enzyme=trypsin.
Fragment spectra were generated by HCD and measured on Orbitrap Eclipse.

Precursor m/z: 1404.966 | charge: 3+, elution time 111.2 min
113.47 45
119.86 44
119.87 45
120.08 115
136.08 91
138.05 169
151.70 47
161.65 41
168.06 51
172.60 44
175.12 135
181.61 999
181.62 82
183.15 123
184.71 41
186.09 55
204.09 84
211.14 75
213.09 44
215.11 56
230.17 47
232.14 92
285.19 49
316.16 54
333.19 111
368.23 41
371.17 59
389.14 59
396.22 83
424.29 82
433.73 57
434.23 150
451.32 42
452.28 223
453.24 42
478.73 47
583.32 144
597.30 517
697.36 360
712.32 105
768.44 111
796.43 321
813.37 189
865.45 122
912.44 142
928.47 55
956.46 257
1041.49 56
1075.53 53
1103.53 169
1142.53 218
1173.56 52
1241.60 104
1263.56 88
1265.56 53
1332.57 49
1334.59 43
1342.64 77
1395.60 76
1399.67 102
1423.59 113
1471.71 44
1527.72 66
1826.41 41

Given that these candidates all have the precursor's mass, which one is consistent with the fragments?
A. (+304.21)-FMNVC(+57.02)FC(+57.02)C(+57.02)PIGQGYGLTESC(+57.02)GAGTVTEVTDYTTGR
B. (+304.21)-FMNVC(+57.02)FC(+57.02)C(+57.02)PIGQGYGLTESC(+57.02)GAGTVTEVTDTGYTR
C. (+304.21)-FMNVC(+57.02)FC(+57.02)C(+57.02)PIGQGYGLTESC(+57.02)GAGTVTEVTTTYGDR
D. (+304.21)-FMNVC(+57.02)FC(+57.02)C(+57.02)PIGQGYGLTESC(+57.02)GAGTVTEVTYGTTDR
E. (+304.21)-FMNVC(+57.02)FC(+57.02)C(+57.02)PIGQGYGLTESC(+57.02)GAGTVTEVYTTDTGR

Candidate A, (+304.21)-FMNVC(+57.02)FC(+57.02)C(+57.02)PIGQGYGLTESC(+57.02)GAGTVTEVTDYTTGR.

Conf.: 0.99
Ions assigned: y1 175.12, y2 232.14, y3 333.19, y4 434.23, y5 597.30, y6 712.32, y7 813.37, y8 912.44, y9 1041.49, y10 1142.53, y11 1241.60, y12 1342.64, y13 1399.67, y15 1527.72, b1 452.28, b2 583.32, b3 697.36, b4 796.43, b5 956.46, b6 1103.53, b7 1263.56, b8 1423.59, y2-NH3 215.11, y3-NH3 316.16, a1 424.29, a4 768.44, a5 928.47, a6 1075.53, a8 1395.60, internal-PI-CO 183.15, internal-GQ 186.09, internal-PI 211.14, internal-C(+57.02)PI 371.17, internal-PIGQ 396.22, internal-PIGQG 453.24, imm(F) 120.08, imm(Y) 136.08